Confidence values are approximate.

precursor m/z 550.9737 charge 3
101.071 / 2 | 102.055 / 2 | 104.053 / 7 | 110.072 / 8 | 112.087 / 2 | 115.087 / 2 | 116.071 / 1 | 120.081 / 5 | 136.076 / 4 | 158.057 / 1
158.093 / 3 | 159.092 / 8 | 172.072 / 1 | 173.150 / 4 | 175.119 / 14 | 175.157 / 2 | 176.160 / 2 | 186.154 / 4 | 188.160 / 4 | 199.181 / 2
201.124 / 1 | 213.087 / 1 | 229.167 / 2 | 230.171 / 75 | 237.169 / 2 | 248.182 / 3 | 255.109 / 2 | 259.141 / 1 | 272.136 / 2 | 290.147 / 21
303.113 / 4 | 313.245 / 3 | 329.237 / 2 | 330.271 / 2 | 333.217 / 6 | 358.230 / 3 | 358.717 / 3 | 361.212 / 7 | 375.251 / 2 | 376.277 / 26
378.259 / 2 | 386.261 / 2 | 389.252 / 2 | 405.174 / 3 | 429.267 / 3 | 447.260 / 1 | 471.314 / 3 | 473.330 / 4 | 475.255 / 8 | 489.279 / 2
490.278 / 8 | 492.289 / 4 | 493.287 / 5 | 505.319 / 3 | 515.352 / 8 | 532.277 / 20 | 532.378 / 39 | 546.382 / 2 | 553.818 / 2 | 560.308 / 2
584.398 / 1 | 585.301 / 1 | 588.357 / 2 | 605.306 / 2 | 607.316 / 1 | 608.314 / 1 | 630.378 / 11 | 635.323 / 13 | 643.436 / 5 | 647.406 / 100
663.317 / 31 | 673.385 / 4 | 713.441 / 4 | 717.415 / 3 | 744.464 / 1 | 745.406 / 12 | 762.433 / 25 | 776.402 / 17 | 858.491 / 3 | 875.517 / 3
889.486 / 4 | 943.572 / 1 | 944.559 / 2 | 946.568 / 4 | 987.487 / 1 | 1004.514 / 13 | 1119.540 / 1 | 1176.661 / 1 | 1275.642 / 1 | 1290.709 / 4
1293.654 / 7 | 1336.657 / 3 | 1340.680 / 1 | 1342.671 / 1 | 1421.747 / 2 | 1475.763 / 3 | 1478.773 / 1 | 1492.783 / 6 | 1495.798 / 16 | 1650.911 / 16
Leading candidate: [TMT6plex]-MNGMLLN[Deamidated]DRK[TMT6plex]
Posterior probability: 0.99
Other candidates: nothing close
Intensity explained: 66%
Matched peaks: 647.406 is y3 | 230.171 is intact tag | 532.378 is y2 | 663.317 is b4 | 376.277 is y1 | 762.433 is y4 | 532.277 is b3 | 776.402 is b5 | 1650.911 is parent | 635.323 is a4 | 1004.514 is b7 | 745.406 is y4-NH3 | 630.378 is y3-NH3 | 515.352 is y2-NH3 | 475.255 is b2 | 104.053 is M immonium | 361.212 is b1 | 333.217 is a1 | 889.486 is b6 | 303.113 is NGM internal | 1290.709 is y9 | 858.491 is y5-NH3 | 875.517 is y5 | 112.087 is R-NH3 immonium | 272.136 is DR internal | 1176.661 is y8 | 172.072 is NG internal | 447.260 is a2 | 1119.540 is b8 | 1275.642 is b9 | 987.487 is b7-NH3

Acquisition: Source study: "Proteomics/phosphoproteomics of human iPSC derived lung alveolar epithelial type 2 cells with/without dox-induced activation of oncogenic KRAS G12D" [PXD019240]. Sampled organism(s): Homo sapiens. Conditions of this sample: strain: iPSC line with NKX2-1 GFP and SFTPC tdTomato reporters; material: iPSC-derived alveolar epithelial type 2 cells; genotype: doxycycline-inducible KRAS G12D in AAVS1; extract: whole proteome; tmt mix: doxycycline vs vehicle. For digestion, trypsin was used. Source instrument: Q Exactive HF-X. These are deconvoluted peaks, so an ion of higher charge, the precursor included, can appear at its 1+ m/z.